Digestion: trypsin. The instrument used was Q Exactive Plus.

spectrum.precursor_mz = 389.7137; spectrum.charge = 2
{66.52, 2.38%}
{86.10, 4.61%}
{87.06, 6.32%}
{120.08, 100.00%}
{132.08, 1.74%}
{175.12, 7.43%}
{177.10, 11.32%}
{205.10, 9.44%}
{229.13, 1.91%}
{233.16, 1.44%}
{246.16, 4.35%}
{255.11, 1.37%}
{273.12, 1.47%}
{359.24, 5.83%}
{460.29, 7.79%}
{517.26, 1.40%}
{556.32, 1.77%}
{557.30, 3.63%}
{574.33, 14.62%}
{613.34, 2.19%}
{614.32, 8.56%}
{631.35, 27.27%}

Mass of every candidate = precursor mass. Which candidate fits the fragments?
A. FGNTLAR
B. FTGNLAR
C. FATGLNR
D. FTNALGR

FGNTLAR, candidate A. Number of matched b and y ions: 7 for A, 4 for B, 2 for C and 2 for D.

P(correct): 99%
Peak identities:
- y1+, 175.12
- y2+, 246.16
- y3+, 359.24
- y4+, 460.29
- y5+, 574.33
- y6+, 631.35
- b2+, 205.10
- y2-NH3+, 229.13
- y5-H2O+, 556.32
- y5-NH3+, 557.30
- y6-H2O+, 613.34
- y6-NH3+, 614.32
- a2+, 177.10
- internal GNT-H2O, 255.11
- internal GNT, 273.12
- immonium L/I, 86.10
- immonium N, 87.06
- immonium F, 120.08